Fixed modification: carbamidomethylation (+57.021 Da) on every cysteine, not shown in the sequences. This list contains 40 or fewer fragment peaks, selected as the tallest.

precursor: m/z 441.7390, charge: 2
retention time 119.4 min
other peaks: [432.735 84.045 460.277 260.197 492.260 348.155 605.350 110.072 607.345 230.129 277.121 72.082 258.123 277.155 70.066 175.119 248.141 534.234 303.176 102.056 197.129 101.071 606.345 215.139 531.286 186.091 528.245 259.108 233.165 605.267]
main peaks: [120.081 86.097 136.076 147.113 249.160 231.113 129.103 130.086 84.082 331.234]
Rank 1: QFFEALK
Probability: 99%
Formula: C43H63N9O11
Calculated monoisotopic mass: 881.4647 Da
Bond coverage: 5 of 6
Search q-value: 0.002
Order not shown by the fragments: Q1-F2
Marked peaks:
mz,ion
84.05,imm(E-H2O)
84.08,imm(K-NH3)
86.10,imm(L/I)
101.07,a1
102.06,imm(E)
120.08,imm(F)
129.10,y1-H2O
130.09,y1-NH3
147.11,y1
248.14,a2
258.12,b2-H2O
259.11,b2-NH3
260.20,y2
277.12,int. FE
331.23,y3
348.16,int. FEA
432.74,prec-H2O++
460.28,y4
534.23,b4-H2O
605.27,b5-H2O
607.35,y5

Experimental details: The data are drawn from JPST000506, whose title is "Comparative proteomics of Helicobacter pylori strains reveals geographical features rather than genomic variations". Experimental condition: organism: Helicobacter pylori. The sample was digested using trypsin.